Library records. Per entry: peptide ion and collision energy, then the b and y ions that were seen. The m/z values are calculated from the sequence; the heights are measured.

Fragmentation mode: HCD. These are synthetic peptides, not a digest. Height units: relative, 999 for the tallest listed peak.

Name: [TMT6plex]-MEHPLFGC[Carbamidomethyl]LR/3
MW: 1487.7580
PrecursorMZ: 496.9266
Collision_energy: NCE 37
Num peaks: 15
175.119 140 y1
288.203 30 y2
314.160 210 b3++
361.211 190 b1
362.686 60 b4++
419.228 30 b5++
431.734 40 y7++
448.234 30 y3
490.253 949 b2
505.255 280 y4
521.273 10 b7++
627.312 699 b3
652.324 999 y5
765.408 420 y6
862.460 260 y7

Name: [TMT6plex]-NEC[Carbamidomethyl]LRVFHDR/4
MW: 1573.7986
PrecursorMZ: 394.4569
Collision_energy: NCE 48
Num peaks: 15
175.119 999 y1
214.106 130 y3++
287.640 20 y4++
290.146 490 y2
344.213 649 b1
415.225 10 y6++
427.205 200 y3
429.227 30 b8+++
451.739 180 b5++
471.767 20 y7++
473.256 310 b2
574.273 110 y4
633.286 160 b3
673.342 50 y5
746.370 60 b4

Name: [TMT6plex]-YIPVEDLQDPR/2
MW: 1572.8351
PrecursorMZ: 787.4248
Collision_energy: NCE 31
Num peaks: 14
175.119 40 y1
272.172 999 y2
393.234 130 b1
506.318 220 b2
628.341 60 y5
702.439 30 b4
743.368 10 y6
831.481 30 b5
946.508 90 b6
1059.592 20 b7
1068.532 110 y9
1181.616 20 y10
1187.651 20 b8
1302.678 460 b9

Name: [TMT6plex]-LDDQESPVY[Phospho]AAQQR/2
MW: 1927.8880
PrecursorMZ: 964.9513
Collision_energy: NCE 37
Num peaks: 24
175.119 350 y1
303.178 150 y2
343.254 270 b1
431.236 110 y3
458.281 539 b2
502.273 110 y4
573.308 999 b3
678.801 20 y11++
701.367 170 b4
816.340 70 y6
830.409 300 b5
917.441 320 b6
1012.461 210 y8
1014.494 20 b7
1099.493 150 y9
1113.562 110 b8
1228.536 20 y10
1356.592 60 y11
1427.629 30 b10
1471.621 80 y12
1498.666 20 b11
1586.648 30 y13
1626.725 20 b12
1754.784 30 b13

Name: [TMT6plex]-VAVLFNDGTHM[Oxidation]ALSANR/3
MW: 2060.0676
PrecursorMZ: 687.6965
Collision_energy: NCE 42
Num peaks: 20
175.119 400 y1
289.162 50 y2
329.239 400 b1
360.199 100 y3
400.276 779 b2
447.231 250 y4
458.227 40 y8++
499.344 999 b3
560.315 190 y5
612.428 659 b4
631.352 480 y6
642.351 40 b10++
715.869 10 b11++
759.497 130 b5
778.388 30 y7
851.445 120 b14++
873.540 40 b6
988.567 90 b7
1045.588 50 b8
1146.636 50 b9

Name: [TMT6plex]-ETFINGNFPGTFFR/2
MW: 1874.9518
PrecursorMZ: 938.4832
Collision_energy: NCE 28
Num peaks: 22
175.119 470 y1
322.187 120 y2
359.213 999 b1
460.260 519 b2
469.256 90 y3
570.303 40 y4
607.329 609 b3
627.325 60 y5
720.413 569 b4
724.378 639 y6
834.456 300 b5
871.446 190 y7
891.477 100 b6
985.489 70 y8
1005.520 270 b7
1042.510 240 y9
1152.589 430 b8
1156.553 380 y10
1269.637 140 y11
1416.706 130 y12
1517.754 140 y13
1554.779 30 b12

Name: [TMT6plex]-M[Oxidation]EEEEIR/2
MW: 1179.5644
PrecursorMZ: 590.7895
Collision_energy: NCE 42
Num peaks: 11
175.119 599 y1
288.203 999 y2
377.206 30 b1
417.246 130 y3
506.248 20 b2
546.288 130 y4
635.291 40 b3
675.331 90 y5
764.333 40 b4
804.373 130 y6
893.376 60 b5

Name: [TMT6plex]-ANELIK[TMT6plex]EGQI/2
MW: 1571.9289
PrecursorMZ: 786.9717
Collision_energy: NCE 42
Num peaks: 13
301.207 400 b1
415.250 290 b2
544.293 999 b3
564.363 150 b6++
628.884 150 b7++
657.377 989 b4
721.424 80 b9++
770.461 450 b5
803.482 330 y5
916.567 150 y6
1029.651 60 y7
1158.693 40 y8
1272.736 40 y9